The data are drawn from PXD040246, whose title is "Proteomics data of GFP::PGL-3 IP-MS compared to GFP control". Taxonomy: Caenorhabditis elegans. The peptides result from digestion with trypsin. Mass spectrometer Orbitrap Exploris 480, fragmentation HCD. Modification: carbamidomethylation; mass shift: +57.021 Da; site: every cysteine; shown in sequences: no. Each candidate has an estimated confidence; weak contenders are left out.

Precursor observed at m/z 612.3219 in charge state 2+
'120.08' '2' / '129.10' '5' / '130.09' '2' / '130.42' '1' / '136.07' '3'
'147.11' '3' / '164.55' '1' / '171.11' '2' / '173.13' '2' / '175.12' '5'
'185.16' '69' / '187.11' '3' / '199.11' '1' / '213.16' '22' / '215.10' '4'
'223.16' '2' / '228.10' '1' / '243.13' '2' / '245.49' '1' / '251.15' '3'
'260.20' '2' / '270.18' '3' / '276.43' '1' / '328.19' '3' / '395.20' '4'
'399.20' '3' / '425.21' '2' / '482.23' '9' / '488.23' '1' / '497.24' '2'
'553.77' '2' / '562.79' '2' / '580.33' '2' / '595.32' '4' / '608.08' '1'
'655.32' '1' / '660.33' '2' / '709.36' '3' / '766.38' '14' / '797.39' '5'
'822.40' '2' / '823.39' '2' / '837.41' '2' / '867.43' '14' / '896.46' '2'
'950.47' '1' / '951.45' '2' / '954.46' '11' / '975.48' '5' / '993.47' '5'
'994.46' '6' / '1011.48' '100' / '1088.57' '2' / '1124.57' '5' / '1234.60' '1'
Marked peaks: [(175.12, "y1"), (395.20, "y3"), (482.23, "y4"), (595.32, "y5"), (709.36, "y6"), (766.38, "y7"), (867.43, "y8"), (954.46, "y9"), (1011.48, "y10"), (1124.57, "y11"), (562.79, "y11^2"), (213.16, "b2"), (270.18, "b3"), (425.21, "y8-18^2"), (993.47, "y10-18"), (994.46, "y10-17"), (497.24, "y10-18^2"), (553.77, "y11-18^2"), (185.16, "a2"), (171.11, "int. IG"), (136.07, "immonium Y")]
Sequences that fit:
1. VIGSTGNLSGYR, probability 0.99
Modifications: none | Molecular formula: C52H86N16O18 | Explained intensity: 79% | Bond coverage: 10 of 11 | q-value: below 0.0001 | Species: Caenorhabditis elegans | Precursor neutral mass: 1222.629 Da | Order not fixed by the main ion series: G10-Y11